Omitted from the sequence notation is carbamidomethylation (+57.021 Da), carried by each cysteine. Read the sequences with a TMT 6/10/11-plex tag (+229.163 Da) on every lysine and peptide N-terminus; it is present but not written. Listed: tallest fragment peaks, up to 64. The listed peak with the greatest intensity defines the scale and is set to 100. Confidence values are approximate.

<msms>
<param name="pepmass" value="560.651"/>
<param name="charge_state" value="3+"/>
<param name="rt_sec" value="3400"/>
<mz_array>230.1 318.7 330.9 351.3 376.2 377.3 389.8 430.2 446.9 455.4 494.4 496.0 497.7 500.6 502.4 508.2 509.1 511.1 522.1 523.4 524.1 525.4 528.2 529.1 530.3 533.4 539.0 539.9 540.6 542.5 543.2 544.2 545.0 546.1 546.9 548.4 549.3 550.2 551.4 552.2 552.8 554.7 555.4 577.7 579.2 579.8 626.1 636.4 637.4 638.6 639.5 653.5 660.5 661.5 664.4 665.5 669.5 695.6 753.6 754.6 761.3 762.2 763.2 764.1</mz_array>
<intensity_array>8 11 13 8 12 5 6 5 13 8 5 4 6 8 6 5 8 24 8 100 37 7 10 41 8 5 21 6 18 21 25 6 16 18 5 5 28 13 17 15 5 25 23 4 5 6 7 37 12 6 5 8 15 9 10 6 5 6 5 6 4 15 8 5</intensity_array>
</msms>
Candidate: ISPHNNQHFK 0.99
Mods: only the fixed ones | Monoisotopic mass: 1678.9309 Da | Matched intensity: 30% | Bond coverage: 7 of 9 | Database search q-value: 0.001 | Neutral mass: 1678.931 Da | Order not shown by the fragments: P3-H4, N6-Q7
Explained peaks: y3++ = 330.9, y1+ = 376.2, b5++ = 389.8, b2+ = 430.2, b6++ or y9+++ = 446.9, y6++ = 509.1, b7++ = 511.1, y2+ = 523.4, a4+ = 636.4, y3+ = 660.5, b4+ = 664.4, y9++ = 669.5

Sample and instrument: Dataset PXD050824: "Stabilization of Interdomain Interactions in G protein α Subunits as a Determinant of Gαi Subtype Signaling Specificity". The sample comes from Homo sapiens. Proteolysis: trypsin. The peptide ions were fragmented by CID; the mass spectrometer was Orbitrap Fusion. Expect fragment mass errors of up to 0.5 m/z.